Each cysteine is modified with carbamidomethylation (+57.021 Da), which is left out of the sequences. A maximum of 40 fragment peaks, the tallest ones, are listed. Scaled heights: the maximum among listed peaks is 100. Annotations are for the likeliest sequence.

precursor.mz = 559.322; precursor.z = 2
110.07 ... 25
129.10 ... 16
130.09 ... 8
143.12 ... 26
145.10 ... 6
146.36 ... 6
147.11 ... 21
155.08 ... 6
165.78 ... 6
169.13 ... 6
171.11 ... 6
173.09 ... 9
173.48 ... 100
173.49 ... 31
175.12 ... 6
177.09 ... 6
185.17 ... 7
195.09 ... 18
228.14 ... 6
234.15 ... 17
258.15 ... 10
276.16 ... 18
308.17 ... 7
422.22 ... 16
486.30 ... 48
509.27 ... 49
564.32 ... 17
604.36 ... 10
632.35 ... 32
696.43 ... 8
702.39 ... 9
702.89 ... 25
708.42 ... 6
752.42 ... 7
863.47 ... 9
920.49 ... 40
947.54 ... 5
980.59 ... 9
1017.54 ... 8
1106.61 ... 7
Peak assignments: Imm-H 110.07, y1-H2O 129.10, y1-NH3 130.09, y1 147.11, b2 195.09, y2-H2O 258.15, y2 276.16, b3 308.17, b4 422.22, y4 486.30, a6 604.36, b6 632.35, y6 696.43, y9 980.59
Sequence: HGLNPIPIEK, probability 99%
Molecular formula: C51H84N14O14
Intensity explained: 37%
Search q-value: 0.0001
Taxon: Nitratidesulfovibrio vulgaris
Observed mass: 1116.629 Da
Residues whose order the peaks leave open: P5-I6, P7-I8

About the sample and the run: The biological material was derived from Nitratidesulfovibrio vulgaris str. Hildenborough. Experimental condition: strain: Hildenborough DSM 644; material: whole cell pellet; treatment: no sulfamethoxazole; dose: 0 µM; medium: hydrogen, acetate, sulfate; time: day 31, late stationary phase; extract: tryptic digest of crude extract. Proteolytic enzyme: trypsin. The measurements used Orbitrap Fusion as the mass spectrometer and HCD for fragmentation.